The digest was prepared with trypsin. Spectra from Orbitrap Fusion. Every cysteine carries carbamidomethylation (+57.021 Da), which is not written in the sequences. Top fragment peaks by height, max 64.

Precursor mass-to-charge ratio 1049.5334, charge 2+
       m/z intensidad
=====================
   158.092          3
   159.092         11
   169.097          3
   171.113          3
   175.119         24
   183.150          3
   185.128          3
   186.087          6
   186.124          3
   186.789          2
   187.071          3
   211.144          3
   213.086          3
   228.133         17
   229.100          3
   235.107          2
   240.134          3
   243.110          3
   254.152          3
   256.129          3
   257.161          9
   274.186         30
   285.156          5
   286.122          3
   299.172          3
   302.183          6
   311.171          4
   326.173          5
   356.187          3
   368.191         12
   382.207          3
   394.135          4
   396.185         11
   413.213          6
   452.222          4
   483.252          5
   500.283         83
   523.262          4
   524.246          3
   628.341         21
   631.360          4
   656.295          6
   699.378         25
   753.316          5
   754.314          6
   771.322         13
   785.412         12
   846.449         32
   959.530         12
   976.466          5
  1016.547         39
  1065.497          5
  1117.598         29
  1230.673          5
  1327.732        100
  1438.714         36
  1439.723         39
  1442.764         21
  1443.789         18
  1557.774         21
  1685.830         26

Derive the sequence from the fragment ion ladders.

For precursor m/z 1049.5334 and charge 2+: neutral mass 2097.052 Da.

y ladder (C-terminus first), start = water + proton (19.018):
y1 175.119: +156.101 = R
y2 274.186: +99.067 = V
y4 500.283: +226.097 = tentatively E + P, order unknown
y5 628.341: +128.058 = Q
y6 699.378: +71.037 = A
y7 846.449: +147.071 = F
y8 959.530: +113.081 = L/I
y9 1016.547: +57.017 = G
y10 1117.598: +101.051 = T
y11 1230.673: +113.075 = L/I
y12 1327.732: +97.059 = P
y13 1442.764: +115.032 = D
y14 1557.774: +115.010 = D
y? 1685.830: +128.056 = tentatively Q, or A + G, order unknown
Subtract the last y ion from the whole peptide (MH+): 412.23 = a gap that this step does not resolve

b series, reading in from the N-terminus, initial value a proton (1.007):
b? 228.133: +227.126 = tentatively A + R, or L/I + N, or Q + V, order unknown
b? 285.156: +57.023 = G
b? 413.213: +128.057 = Q
b? 656.295: +243.082 = tentatively D + Q, or E + N, or G + W, order unknown
b? 771.322: +115.027 = D

So far the sequence reads [227.126]GQ[128.056]DDPLTGLFAQ[226.097]VR, with masses in place of the unread parts. L = Leu or Ile.

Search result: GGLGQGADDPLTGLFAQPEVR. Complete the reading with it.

- GGL: calculated 227.127, observed 227.126
- GA: calculated 128.059, observed 128.056
- PE: calculated 226.095, observed 226.097
Calculated mass 2097.049 Da; observed 2097.052 Da.

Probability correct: 99%
Fragment assignments: 175.119 (y1 +R), 274.186 (y2 +V), 500.283 (y4 +PE), 628.341 (y5 +Q), 699.378 (y6 +A), 846.449 (y7 +F), 959.530 (y8 +L), 1016.547 (y9 +G), 1117.598 (y10 +T), 1230.673 (y11 +L), 1327.732 (y12 +P), 1442.764 (y13 +D), 1557.774 (y14 +D), 1685.830 (y16 +GA), 228.133 (b3 +GGL), 285.156 (b4 +G), 413.213 (b5 +Q), 656.295 (b8 +GAD), 771.322 (b9 +D), 158.092 (y1-NH3), 257.161 (y2-NH3), 483.252 (y4-NH3), 396.185 (b5-NH3), 452.222 (b6-H2O), 523.262 (b7-H2O), 524.246 (b7-NH3), 753.316 (b9-H2O), 171.113 (int. GL), 183.150 (int. PL-CO), 186.087 (int. GQ), 187.071 (int. AD), 211.144 (int. PL), 213.086 (int. DP), 243.110 (int. GQG), 299.172 (int. LGQ)